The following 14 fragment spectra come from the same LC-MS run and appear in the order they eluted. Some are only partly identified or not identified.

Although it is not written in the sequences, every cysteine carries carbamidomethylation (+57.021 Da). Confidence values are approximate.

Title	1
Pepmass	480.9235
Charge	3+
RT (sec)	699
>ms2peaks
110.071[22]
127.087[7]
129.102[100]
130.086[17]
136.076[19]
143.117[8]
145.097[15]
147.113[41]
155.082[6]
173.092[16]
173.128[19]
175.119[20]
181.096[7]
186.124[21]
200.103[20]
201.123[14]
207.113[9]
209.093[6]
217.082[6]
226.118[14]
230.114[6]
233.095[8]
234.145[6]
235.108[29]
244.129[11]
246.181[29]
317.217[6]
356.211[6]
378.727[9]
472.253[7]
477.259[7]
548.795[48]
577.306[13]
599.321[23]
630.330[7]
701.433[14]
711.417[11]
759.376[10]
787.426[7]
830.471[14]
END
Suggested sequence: DKTPQDTIRNPR
Conf.: 90%
Modifications: none | Calculated monoisotopic mass: 1439.7481 Da | Explained intensity: 21%
Peak assignments: y9^2 at 548.795 | y10^2 at 599.321 | y1 at 175.119 | b3^2 at 173.092 | b2-H2O at 226.118 | b2 at 244.129 | y6^2 at 378.727

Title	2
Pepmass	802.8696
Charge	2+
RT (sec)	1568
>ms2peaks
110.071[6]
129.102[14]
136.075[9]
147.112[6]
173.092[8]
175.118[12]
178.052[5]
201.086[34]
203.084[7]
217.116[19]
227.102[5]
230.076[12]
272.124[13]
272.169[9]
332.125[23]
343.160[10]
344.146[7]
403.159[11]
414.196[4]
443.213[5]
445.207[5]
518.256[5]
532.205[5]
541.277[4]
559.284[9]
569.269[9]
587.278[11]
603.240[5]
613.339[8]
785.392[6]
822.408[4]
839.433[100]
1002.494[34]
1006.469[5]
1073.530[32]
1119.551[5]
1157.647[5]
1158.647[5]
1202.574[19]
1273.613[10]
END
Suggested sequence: AEMAEAYPEINNPR
Conf.: 99%
Modifications: none | Calculated monoisotopic mass: 1603.7301 Da | Explained intensity: 69%
Peak assignments: y7 at 839.433 | y8 at 1002.494 | b2 at 201.086 | y9 at 1073.530 | b3 at 332.125 | y10 at 1202.574 | int AEA at 272.124 | y1 at 175.118 | b4 at 403.159 | y11 at 1273.613 | imm(Y) at 136.075 | y2 at 272.169 | a2 at 173.092 | y5 at 613.339 | int MA at 203.084 | int PE at 227.102 | b6 at 603.240 | b5 at 532.205 | y7-NH3 at 822.408

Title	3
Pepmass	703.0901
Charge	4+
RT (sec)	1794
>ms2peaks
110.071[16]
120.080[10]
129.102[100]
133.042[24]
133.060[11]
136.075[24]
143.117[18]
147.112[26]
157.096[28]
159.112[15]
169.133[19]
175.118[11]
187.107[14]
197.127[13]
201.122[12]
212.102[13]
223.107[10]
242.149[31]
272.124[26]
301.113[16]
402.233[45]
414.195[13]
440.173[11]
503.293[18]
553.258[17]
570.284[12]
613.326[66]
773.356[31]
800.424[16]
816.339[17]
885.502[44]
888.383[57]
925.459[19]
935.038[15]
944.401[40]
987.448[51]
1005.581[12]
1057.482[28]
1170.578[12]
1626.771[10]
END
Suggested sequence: GVDANLIQTEGRGEADPVVDCPNPSAK
Conf.: 90%
Modifications: only the fixed ones | Calculated monoisotopic mass: 2808.3348 Da | Explained intensity: 64%
Peak assignments: a2 at 129.102 | y6 at 613.326 | y8 at 888.383 | y9 at 987.448 | y4 at 402.233 | y7 at 773.356 | int IQ at 242.149 | b2 at 157.096 | b3 at 272.124 | y1 at 147.112 | imm(C(cam)) at 133.042 | int PV-CO at 169.133 | b6-NH3 at 553.258 | int DAN at 301.113 | int PN at 212.102 | int DANL at 414.195 | int PV at 197.127 | b6 at 570.284 | y2-NH3 at 201.122 | b5-NH3 at 440.173 | b16 at 1626.771

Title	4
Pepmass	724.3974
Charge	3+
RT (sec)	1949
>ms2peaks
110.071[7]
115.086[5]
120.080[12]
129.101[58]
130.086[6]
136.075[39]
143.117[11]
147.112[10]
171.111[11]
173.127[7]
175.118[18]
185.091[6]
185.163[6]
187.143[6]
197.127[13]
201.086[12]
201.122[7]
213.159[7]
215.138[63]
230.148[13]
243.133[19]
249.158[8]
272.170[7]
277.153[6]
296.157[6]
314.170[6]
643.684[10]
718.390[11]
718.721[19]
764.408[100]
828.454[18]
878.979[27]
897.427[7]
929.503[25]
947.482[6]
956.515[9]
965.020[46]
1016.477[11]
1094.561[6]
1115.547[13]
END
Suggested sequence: EIATTKPVFISQGWGPQRR
Conf.: 90%
Modifications: none | Calculated monoisotopic mass: 2170.1647 Da | Explained intensity: 63%
Peak assignments: y13^2 at 764.408 | a2 at 215.138 | y17^2 at 965.020 | y15^2 at 878.979 | y16^2 at 929.503 | prec-NH3^3 at 718.721 | b2 at 243.133 | y14^2 at 828.454 | y1 at 175.118 | int TK at 230.148 | int PV at 197.127 | imm(F) at 120.080 | prec-H2O^3 at 718.390 | y17^3 at 643.684 | y17-NH3^2 at 956.515 | int IS at 201.122 | int IS-CO at 173.127 | b3 at 314.170 | b3-H2O at 296.157

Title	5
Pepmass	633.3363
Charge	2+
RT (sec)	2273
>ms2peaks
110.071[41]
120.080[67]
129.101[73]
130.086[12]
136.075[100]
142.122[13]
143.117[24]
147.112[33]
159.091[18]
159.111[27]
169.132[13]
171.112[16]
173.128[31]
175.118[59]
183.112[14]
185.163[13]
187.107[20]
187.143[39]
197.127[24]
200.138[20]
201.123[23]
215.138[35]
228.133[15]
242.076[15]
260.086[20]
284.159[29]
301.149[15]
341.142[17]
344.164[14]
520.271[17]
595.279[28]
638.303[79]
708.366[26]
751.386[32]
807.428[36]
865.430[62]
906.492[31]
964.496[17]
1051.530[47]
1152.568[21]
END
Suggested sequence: ITSVNIGGMAFR
Conf.: 99%
Modifications: none | Calculated monoisotopic mass: 1264.6598 Da | Explained intensity: 52%
Peak assignments: y6 at 638.303 | imm(F) at 120.080 | y8 at 865.430 | y1 at 175.118 | y10 at 1051.530 | a2 at 187.143 | b2 at 215.138 | y7 at 751.386 | b3-H2O at 284.159 | int SV-CO at 159.111 | int IG-CO at 143.117 | b2-H2O at 197.127 | y11 at 1152.568 | int SV at 187.107 | int NI-CO at 200.138 | y9 at 964.496 | int IG at 171.112 | int SVN at 301.149 | int NI at 228.133
Probably co-isolated: DGSVVVLGFTDR, charge 2, m/z 632.83; its peaks: b3 at 260.086 | y5 at 595.279 | y6 at 708.366 | y7 at 807.428 | y8 at 906.492

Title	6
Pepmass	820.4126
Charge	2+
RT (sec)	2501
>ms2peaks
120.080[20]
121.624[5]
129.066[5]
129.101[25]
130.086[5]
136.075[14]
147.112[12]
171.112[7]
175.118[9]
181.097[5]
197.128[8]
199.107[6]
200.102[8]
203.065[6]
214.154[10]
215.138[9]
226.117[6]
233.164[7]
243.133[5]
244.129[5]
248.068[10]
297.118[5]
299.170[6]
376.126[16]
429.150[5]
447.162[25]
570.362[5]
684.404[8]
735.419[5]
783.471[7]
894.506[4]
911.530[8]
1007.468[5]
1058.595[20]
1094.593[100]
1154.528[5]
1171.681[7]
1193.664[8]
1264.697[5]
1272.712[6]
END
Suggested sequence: SCQAVPYVGLNYLR
Conf.: 90%
Modifications: only the fixed ones | Calculated monoisotopic mass: 1638.8188 Da | Explained intensity: 51%
Peak assignments: y9 at 1094.593 | b4 at 447.162 | b3 at 376.126 | imm(Y) at 136.075 | b2 at 248.068 | y1 at 175.118 | int VP at 197.128 | int QA at 200.102 | y10 at 1193.664 | int AV at 171.112 | int QAV at 299.170 | y11 at 1264.697 | b4-H2O at 429.150

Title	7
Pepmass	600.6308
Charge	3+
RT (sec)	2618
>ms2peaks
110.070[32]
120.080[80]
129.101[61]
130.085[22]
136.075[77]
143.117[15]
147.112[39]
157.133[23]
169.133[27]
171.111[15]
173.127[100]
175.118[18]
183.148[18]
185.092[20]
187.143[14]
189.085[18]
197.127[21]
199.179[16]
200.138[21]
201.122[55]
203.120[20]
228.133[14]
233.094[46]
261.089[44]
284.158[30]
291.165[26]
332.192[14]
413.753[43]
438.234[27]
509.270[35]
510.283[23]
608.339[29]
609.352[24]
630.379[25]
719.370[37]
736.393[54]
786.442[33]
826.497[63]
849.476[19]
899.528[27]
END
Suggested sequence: TVETDGYNAIQVAFGSK
Conf.: 99%
Modifications: none | Calculated monoisotopic mass: 1798.8737 Da | Explained intensity: 55%
Peak assignments: a2 at 173.127 | imm(F) at 120.080 | imm(Y) at 136.075 | y1-H2O at 129.101 | b2 at 201.122 | y7 at 736.393 | y1 at 147.112 | y7-NH3 at 719.370 | y5 at 509.270 | y6 at 608.339 | y4 at 438.234 | y3 at 291.165 | y1-NH3 at 130.085 | int QV-CO at 200.138 | y8 at 849.476 | int VA at 171.111 | int VA-CO at 143.117 | int QV at 228.133

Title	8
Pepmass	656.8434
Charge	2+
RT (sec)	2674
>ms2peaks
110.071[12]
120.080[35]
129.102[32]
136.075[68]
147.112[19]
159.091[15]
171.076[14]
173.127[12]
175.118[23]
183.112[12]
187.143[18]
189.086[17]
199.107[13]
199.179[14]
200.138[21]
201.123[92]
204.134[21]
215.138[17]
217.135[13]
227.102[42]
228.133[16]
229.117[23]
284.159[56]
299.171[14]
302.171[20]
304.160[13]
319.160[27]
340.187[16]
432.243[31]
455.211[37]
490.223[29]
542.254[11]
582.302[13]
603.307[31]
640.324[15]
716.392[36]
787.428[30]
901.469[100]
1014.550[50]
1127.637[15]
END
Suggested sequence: DIADYYVALAAK
Conf.: 60%
Peak assignments: a2 at 201.123 | imm(Y) at 136.075 | y1-H2O at 129.102 | b2 at 229.117 | y2-H2O at 200.138 | y1 at 147.112

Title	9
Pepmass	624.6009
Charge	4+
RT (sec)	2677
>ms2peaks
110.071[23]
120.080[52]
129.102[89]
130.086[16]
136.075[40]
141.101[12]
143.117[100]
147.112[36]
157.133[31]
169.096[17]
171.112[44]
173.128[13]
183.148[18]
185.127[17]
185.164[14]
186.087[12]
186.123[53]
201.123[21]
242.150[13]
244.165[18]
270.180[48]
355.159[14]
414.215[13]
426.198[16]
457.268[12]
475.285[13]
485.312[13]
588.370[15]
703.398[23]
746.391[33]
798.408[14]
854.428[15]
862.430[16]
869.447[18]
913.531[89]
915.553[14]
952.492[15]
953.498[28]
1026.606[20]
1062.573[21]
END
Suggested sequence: GIIYHVDATQSVGKLPIDLSQLK
Conf.: 90%
Modifications: none | Calculated monoisotopic mass: 2494.3795 Da | Explained intensity: 62%
Peak assignments: a2 at 143.117 | y1-H2O at 129.102 | y8 at 913.531 | int GK at 186.123 | b2 at 171.112 | imm(Y) at 136.075 | y1 at 147.112 | y6 at 703.398 | imm(H) at 110.071 | int LS at 201.123 | y9 at 1026.606 | b8 at 869.447 | y1-NH3 at 130.086 | b9-H2O at 952.492 | y5 at 588.370 | b7 at 798.408 | y4 at 475.285 | int LS-CO at 173.128 | int IYH at 414.215 | int QL at 242.150 | y8^2 at 457.268

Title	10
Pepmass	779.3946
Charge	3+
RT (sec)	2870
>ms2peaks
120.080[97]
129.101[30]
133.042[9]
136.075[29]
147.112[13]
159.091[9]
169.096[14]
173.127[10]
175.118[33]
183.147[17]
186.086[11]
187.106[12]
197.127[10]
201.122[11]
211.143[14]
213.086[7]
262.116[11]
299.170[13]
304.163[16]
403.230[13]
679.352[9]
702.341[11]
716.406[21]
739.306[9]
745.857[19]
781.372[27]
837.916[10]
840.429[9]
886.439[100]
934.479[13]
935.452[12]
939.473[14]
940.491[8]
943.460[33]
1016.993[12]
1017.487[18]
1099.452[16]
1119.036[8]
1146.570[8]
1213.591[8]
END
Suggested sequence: VGFFNPIASGAEEETRLDLDR
Conf.: 90%
Modifications: none | Calculated monoisotopic mass: 2335.1444 Da | Explained intensity: 64%
Peak assignments: y16^2 at 886.439 | imm(F) at 120.080 | y17^2 at 943.460 | y1 at 175.118 | a2 at 129.101 | y14^2 at 781.372 | y13^2 at 745.857 | y18^2 isotope at 1017.487 | int PI-CO at 183.147 | b3 at 304.163 | int PI at 211.143 | y3 at 403.230 | y18^2 at 1016.993 | int FN at 262.116 | y12^2 at 702.341 | y15^2 at 837.916 | y9 at 1146.570 | y20^2 at 1119.036

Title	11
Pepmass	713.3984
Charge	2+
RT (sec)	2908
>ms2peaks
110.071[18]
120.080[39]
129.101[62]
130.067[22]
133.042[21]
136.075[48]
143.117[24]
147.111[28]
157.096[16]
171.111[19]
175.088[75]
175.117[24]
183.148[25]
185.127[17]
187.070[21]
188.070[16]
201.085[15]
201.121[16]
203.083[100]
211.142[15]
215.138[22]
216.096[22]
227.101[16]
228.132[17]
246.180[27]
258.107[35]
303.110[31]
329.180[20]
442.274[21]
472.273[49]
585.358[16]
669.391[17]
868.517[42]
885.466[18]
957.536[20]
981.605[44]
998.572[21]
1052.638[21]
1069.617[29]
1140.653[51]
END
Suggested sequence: AACAAIAELLAPVR
Conf.: 90%
Modifications: only the fixed ones | Calculated monoisotopic mass: 1424.7810 Da | Explained intensity: 18%
Peak assignments: y9 at 981.605 | y8 at 868.517 | b3 at 303.110 | y1 at 175.117 | y4 at 442.274 | imm(C(cam)) at 133.042 | y10 at 1052.638
Probably co-isolated: MAVGEALTNIAAADVKLPEVK, charge 3, m/z 714.06; its peaks: y1 at 147.111 | b2 at 203.083 | y2 at 246.180 | y4 at 472.273 | y5 at 585.358 | y10 at 1069.617 | y11 at 1140.653

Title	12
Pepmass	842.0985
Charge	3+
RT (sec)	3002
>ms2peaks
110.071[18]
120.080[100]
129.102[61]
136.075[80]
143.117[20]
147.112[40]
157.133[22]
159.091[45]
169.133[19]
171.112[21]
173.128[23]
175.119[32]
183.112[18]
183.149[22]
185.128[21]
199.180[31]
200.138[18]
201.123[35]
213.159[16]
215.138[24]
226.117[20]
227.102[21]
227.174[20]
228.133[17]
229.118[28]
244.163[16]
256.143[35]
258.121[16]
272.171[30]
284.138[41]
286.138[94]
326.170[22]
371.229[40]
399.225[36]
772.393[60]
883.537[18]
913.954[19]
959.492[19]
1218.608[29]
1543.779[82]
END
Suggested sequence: IGDLIDAPWPEVSEDAIKADELK
Conf.: 90%
Modifications: none | Calculated monoisotopic mass: 2523.2744 Da | Explained intensity: 43%
Peak assignments: b3 at 286.138 | y14 at 1543.779 | y1-H2O at 129.102 | y14^2 at 772.393 | imm(W) at 159.091 | y1 at 147.112 | y3-H2O at 371.229 | b4 at 399.225 | y11 at 1218.608 | int PEV at 326.170 | b2 at 171.112 | a2 at 143.117 | y16^2 at 913.954

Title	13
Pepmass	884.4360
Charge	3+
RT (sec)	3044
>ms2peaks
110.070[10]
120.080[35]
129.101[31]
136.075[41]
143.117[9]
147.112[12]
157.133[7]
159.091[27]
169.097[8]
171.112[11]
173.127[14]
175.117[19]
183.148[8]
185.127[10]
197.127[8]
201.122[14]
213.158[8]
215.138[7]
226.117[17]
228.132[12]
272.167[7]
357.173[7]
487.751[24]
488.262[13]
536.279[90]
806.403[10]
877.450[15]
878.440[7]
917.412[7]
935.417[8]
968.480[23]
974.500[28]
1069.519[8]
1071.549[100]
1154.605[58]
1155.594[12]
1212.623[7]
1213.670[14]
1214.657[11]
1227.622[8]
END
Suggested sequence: SLDAGSWFAPQYTGVPPAGFEQAVR
Conf.: 90%
Modifications: none | Calculated monoisotopic mass: 2650.2816 Da | Explained intensity: 64%
Peak assignments: y10 at 1071.549 | y10^2 at 536.279 | imm(Y) at 136.075 | imm(F) at 120.080 | y9 at 974.500 | imm(W) at 159.091 | y9^2 at 487.751 | y1 at 175.117 | int PQ at 226.117 | y8 at 877.450 | a2 at 173.127 | b2 at 201.122 | int AV at 171.112 | y7 at 806.403 | int AV-CO at 143.117 | int AP at 169.097 | int VP at 197.127 | b9 at 935.417 | int LDAG at 357.173 | b9-H2O at 917.412

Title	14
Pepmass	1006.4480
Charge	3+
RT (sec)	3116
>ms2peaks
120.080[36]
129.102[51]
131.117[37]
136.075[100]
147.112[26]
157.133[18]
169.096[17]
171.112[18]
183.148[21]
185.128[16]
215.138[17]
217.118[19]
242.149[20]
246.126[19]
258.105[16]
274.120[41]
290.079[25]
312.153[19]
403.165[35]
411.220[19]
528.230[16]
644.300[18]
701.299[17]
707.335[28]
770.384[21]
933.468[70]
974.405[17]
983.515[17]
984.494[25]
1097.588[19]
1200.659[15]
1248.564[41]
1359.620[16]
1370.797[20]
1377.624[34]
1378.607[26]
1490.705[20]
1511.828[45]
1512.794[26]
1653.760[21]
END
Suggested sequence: ICELDDDLMMQYLEGEEPSVEDMKK
Conf.: 90%
Modifications: only the fixed ones | Calculated monoisotopic mass: 3016.3062 Da | Explained intensity: 49%
Peak assignments: imm(Y) at 136.075 | y8 at 933.468 | y1-H2O at 129.102 | b2 at 274.120 | y11 at 1248.564 | b3 at 403.165 | y12 at 1377.624 | y1 at 147.112 | int CE at 290.079 | y14 at 1653.760 | y13 at 1490.705 | a2 at 246.126 | b8 at 974.405 | y12-H2O at 1359.620 | int PSVED at 528.230

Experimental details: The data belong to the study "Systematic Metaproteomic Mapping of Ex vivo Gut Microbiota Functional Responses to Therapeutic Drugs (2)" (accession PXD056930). Sample details: organism: human gut metagenome; material: feces (ex vivo cultured gut microbiota). Peptides were produced with trypsin as the protease. Note that the data were acquired on Orbitrap Exploris 480 with HCD fragmentation.